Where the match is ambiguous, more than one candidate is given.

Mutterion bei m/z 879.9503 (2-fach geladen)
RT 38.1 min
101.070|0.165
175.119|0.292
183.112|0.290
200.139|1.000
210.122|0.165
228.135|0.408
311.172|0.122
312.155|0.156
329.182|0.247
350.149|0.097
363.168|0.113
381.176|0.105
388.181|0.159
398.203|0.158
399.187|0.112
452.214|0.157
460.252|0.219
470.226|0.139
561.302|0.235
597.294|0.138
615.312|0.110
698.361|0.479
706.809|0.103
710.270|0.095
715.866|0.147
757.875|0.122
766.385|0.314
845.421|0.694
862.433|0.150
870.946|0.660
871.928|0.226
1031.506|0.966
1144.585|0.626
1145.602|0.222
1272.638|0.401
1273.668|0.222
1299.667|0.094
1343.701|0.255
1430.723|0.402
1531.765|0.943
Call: QVTSAQLWFHTGLDR
How sure: almost certain
PTMs: none | Matched intensity: 85% | Taxon: Homo sapiens | Measured neutral mass: 1757.886 Da | Order not shown by the fragments: Q1-V2, G12-D14
Interpreted peaks: 175.119 y1, 460.252 y4, 561.302 y5, 698.361 y6, 845.421 y7, 1031.506 y8, 1144.585 y9, 1272.638 y10, 1343.701 y11, 1430.723 y12, 715.866 y12++, 1531.765 y13, 766.385 y13++, 228.135 b2, 329.182 b3, 615.312 b6, 1299.667 b11, 757.875 y13-NH3++, 210.122 b2-H2O, 311.172 b3-H2O, 312.155 b3-NH3, 398.203 b4-H2O, 399.187 b4-NH3, 470.226 b5-NH3, 597.294 b6-H2O, 101.070 a1, 200.139 a2, 870.946 prec-H2O++, 388.181 int. TSAQ

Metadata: Taxon: Homo sapiens. Digestion enzyme: trypsin. Fragmentation mode: HCD.